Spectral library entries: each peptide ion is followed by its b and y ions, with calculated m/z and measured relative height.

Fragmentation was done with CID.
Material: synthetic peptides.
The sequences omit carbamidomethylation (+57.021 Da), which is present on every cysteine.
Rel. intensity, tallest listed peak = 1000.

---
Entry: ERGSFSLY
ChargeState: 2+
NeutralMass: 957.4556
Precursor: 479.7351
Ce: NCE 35
peak_list:
- {x: 182.081, int: 540, ann: "y1+"}
- {x: 286.151, int: 10, ann: "b2+"}
- {x: 295.165, int: 1000, ann: "y2+"}
- {x: 382.197, int: 40, ann: "y3+"}
- {x: 389.198, int: 120, ann: "b7++"}
- {x: 430.204, int: 20, ann: "b4+"}
- {x: 529.266, int: 10, ann: "y4+"}
- {x: 577.273, int: 70, ann: "b5+"}
- {x: 664.305, int: 120, ann: "b6+"}
- {x: 777.389, int: 950, ann: "b7+"}

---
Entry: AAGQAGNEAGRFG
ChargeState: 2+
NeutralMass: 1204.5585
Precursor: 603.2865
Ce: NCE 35
peak_list:
- {x: 200.103, int: 20, ann: "b3+"}
- {x: 223.108, int: 110, ann: "y2+"}
- {x: 318.659, int: 20, ann: "y6++"}
- {x: 328.162, int: 100, ann: "b4+"}
- {x: 375.680, int: 10, ann: "y7++"}
- {x: 379.209, int: 120, ann: "y3+"}
- {x: 399.199, int: 140, ann: "b5+"}
- {x: 404.191, int: 30, ann: "y8++"}
- {x: 436.230, int: 300, ann: "y4+"}
- {x: 439.709, int: 30, ann: "y9++"}
- {x: 456.220, int: 70, ann: "b6+"}
- {x: 492.236, int: 580, ann: "b11++"}
- {x: 503.739, int: 150, ann: "y10++"}
- {x: 507.267, int: 410, ann: "y5+"}
- {x: 532.249, int: 400, ann: "y11++"}
- {x: 565.771, int: 1000, ann: "b12++"}
- {x: 567.768, int: 150, ann: "y12++"}
- {x: 570.263, int: 260, ann: "b7+"}
- {x: 636.310, int: 170, ann: "y6+"}
- {x: 699.306, int: 180, ann: "b8+"}
- {x: 750.353, int: 120, ann: "y7+"}
- {x: 770.343, int: 120, ann: "b9+"}
- {x: 807.374, int: 610, ann: "y8+"}
- {x: 827.364, int: 50, ann: "b10+"}
- {x: 878.411, int: 420, ann: "y9+"}
- {x: 983.465, int: 180, ann: "b11+"}
- {x: 1006.470, int: 30, ann: "y10+"}
- {x: 1063.492, int: 50, ann: "y11+"}

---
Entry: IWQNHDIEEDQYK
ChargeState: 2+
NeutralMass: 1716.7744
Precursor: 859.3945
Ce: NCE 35
peak_list:
- {x: 300.171, int: 141, ann: "b2+"}
- {x: 310.176, int: 196, ann: "y2+"}
- {x: 397.683, int: 22, ann: "b6++"}
- {x: 406.177, int: 22, ann: "y6++"}
- {x: 428.229, int: 130, ann: "b3+"}
- {x: 438.235, int: 293, ann: "y3+"}
- {x: 454.225, int: 22, ann: "b7++"}
- {x: 518.746, int: 65, ann: "b8++"}
- {x: 542.272, int: 43, ann: "b4+"}
- {x: 553.262, int: 359, ann: "y4+"}
- {x: 583.267, int: 120, ann: "b9++"}
- {x: 588.762, int: 76, ann: "y9++"}
- {x: 640.781, int: 207, ann: "b10++"}
- {x: 645.784, int: 76, ann: "y10++"}
- {x: 679.331, int: 326, ann: "b5+"}
- {x: 682.304, int: 489, ann: "y5+"}
- {x: 704.810, int: 261, ann: "b11++"}
- {x: 709.813, int: 337, ann: "y11++"}
- {x: 786.342, int: 130, ann: "b12++"}
- {x: 794.358, int: 815, ann: "b6+"}
- {x: 802.852, int: 1000, ann: "y12++"}
- {x: 811.347, int: 511, ann: "y6+"}
- {x: 907.442, int: 424, ann: "b7+"}
- {x: 924.431, int: 576, ann: "y7+"}
- {x: 1036.485, int: 380, ann: "b8+"}
- {x: 1039.458, int: 804, ann: "y8+"}
- {x: 1165.527, int: 467, ann: "b9+"}
- {x: 1176.517, int: 696, ann: "y9+"}
- {x: 1280.554, int: 750, ann: "b10+"}
- {x: 1290.560, int: 815, ann: "y10+"}
- {x: 1408.613, int: 304, ann: "b11+"}
- {x: 1418.618, int: 228, ann: "y11+"}
- {x: 1571.676, int: 272, ann: "b12+"}

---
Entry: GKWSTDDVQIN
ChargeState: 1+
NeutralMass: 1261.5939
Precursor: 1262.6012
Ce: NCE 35
peak_list:
- {x: 560.283, int: 10, ann: "b5+"}
- {x: 675.310, int: 80, ann: "b6+"}
- {x: 790.337, int: 140, ann: "b7+"}
- {x: 889.405, int: 280, ann: "b8+"}
- {x: 891.405, int: 20, ann: "y8+"}
- {x: 1017.464, int: 280, ann: "b9+"}
- {x: 1077.485, int: 70, ann: "y9+"}
- {x: 1130.548, int: 1000, ann: "b10+"}

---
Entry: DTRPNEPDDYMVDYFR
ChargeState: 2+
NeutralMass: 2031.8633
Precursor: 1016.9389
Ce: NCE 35
peak_list:
- {x: 485.251, int: 110, ann: "y3+"}
- {x: 699.346, int: 10, ann: "y5+"}
- {x: 713.321, int: 40, ann: "b6+"}
- {x: 774.817, int: 10, ann: "b13++"}
- {x: 810.374, int: 50, ann: "b7+"}
- {x: 830.387, int: 20, ann: "y6+"}
- {x: 856.349, int: 20, ann: "b14++"}
- {x: 908.902, int: 70, ann: "y14++"}
- {x: 925.401, int: 140, ann: "b8+"}
- {x: 929.883, int: 30, ann: "b15++"}
- {x: 959.425, int: 1000, ann: "y15++"}
- {x: 993.450, int: 210, ann: "y7+"}
- {x: 1040.428, int: 100, ann: "b9+"}
- {x: 1108.477, int: 110, ann: "y8+"}
- {x: 1320.557, int: 90, ann: "y10+"}
- {x: 1334.532, int: 10, ann: "b11+"}
- {x: 1433.600, int: 60, ann: "b12+"}
- {x: 1548.627, int: 130, ann: "b13+"}
- {x: 1660.695, int: 60, ann: "y13+"}

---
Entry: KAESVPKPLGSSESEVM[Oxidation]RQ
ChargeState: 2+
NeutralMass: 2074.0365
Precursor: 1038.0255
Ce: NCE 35
peak_list:
- {x: 515.282, int: 375, ann: "b5+"}
- {x: 740.430, int: 188, ann: "b7+"}
- {x: 765.356, int: 125, ann: "y6+"}
- {x: 780.888, int: 125, ann: "y14++"}
- {x: 873.938, int: 188, ann: "y16++"}
- {x: 938.459, int: 125, ann: "y17++"}
- {x: 950.567, int: 125, ann: "b9+"}
- {x: 964.991, int: 188, ann: "b18++"}
- {x: 973.978, int: 312, ann: "y18++"}
- {x: 1007.588, int: 250, ann: "b10+"}
- {x: 1125.484, int: 125, ann: "y10+"}
- {x: 1310.695, int: 125, ann: "b13+"}
- {x: 1335.621, int: 562, ann: "y12+"}
- {x: 1526.770, int: 62, ann: "b15+"}
- {x: 1560.769, int: 1000, ann: "y14+"}